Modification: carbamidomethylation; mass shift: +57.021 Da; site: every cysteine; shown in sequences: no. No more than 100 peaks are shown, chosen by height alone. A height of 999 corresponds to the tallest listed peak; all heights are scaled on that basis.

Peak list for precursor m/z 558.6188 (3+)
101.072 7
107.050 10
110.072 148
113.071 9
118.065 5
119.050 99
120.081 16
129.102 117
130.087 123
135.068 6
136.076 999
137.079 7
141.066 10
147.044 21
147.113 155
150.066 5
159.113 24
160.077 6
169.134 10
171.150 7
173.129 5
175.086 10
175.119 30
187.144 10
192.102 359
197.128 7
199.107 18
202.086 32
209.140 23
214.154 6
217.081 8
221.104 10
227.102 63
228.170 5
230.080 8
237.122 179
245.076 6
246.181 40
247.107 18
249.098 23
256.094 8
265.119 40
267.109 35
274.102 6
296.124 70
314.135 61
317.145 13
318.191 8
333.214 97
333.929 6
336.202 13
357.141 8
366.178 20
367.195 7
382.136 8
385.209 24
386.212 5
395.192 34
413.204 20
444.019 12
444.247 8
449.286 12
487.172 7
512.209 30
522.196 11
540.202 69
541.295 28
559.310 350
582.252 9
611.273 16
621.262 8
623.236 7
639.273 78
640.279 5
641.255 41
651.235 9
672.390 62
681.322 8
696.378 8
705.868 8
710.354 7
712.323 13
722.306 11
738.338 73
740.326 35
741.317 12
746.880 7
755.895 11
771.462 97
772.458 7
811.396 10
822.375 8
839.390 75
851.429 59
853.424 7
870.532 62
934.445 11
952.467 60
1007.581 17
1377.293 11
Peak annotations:
147.113	y1
246.181	y2
333.214	y3
672.390	y6
771.462	y7
870.532	y8
1007.581	y9
755.895	y14++
265.119	b2
129.102	y1-H2O
130.087	y1-NH3
228.170	y2-H2O
444.247	y4-H2O
541.295	y5-H2O
746.880	y14-H2O++
247.107	b2-H2O
237.122	a2
199.107	internal PE-CO
217.081	internal TD
227.102	internal PE
245.076	internal DE
249.098	internal EH-H2O
256.094	internal GTD-H2O
267.109	internal EH
274.102	internal GTD
296.124	internal PES-H2O
314.135	internal PES
336.202	internal HVV
366.178	internal EHV
382.136	internal DEH
413.204	internal PESV
449.286	internal HVVI
110.072	immonium H
136.076	immonium Y
137.079	immonium Y 13C
Match: YTGTDEHVVIPESVK
How sure: firm, 99%
PTMs: none | Formula: C74H116N18O26 | Theoretical neutral mass: 1672.8308 Da | Precursor mass error: +2.2 ppm | Explained intensity: 58% | Cleavages seen: 9 of 14

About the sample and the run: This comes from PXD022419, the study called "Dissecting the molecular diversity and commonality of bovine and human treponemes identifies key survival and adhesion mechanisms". The sample: material: cell pellet. Proteolytic enzyme: trypsin. Which instrument? Q Exactive.